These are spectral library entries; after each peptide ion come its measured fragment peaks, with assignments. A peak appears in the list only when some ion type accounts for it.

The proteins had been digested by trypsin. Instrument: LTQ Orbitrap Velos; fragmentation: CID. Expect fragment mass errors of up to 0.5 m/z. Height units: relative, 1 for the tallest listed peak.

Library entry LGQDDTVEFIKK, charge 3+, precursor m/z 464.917
171.03	0.031 "b2"
432.87	0.049 "y7^2"
490.35	0.042 "y8^2"
535.39	0.027 "y4"
547.98	0.150 "y9^2"
603.20	0.194 "y10-H2O^2 or y10-NH3^2"
612.05	0.406 "y10^2"
640.56	1.000 "y11^2"
664.45	0.042 "y5"
665.43	0.018 "y5 isotope"
Certainty: almost certain, 99%

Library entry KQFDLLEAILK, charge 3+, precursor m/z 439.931
260.16	0.095 "y2 or b4^2"
287.15	0.086 "y5^2"
316.74	0.068 "b5^2"
364.37	0.097 "b6-H2O^2"
373.20	0.606 "y3 or b6^2"
428.84	0.123 "b7-H2O^2"
444.39	0.045 "y4"
473.38	0.132 "b8^2"
519.30	0.148 "b4"
530.03	0.109 "b9^2"
573.39	1.000 "y5"
574.40	0.117 "y5 isotope"
586.33	0.169 "b10^2 or y10-H2O^2"
632.37	0.697 "b5"
633.43	0.104 "b5 isotope"
686.50	0.172 "y6"
745.47	0.144 "b6"
746.41	0.051 "b6 isotope"
Certainty: almost certain, 99%

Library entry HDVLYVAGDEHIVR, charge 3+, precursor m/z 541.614
387.33	0.349 "y3"
413.38	0.653 "y7^2"
448.87	0.890 "y8^2"
628.37	0.819 "b5"
727.34	0.858 "b6"
743.56	0.798 "y13^2"
768.51	0.370 "y6"
825.39	1.000 "y7"
826.58	0.330 "y7 isotope"
896.38	0.771 "y8"
897.56	0.391 "y8 isotope"
Certainty: almost certain, 99%

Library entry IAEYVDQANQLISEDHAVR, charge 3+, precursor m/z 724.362
314.14	0.037 "b3"
477.24	0.047 "b4"
576.33	0.080 "b5"
641.52	0.134 "y11^2"
663.21	0.097 "y17^3 or a6"
677.04	0.225 "y12^2"
691.46	0.058 "b6"
741.12	0.168 "y13^2"
798.63	1.000 "y14^2"
848.19	0.672 "y15^2"
929.74	0.757 "y16^2"
994.25	0.843 "y17^2"
1029.80	0.272 "y18^2"
Certainty: almost certain, 99%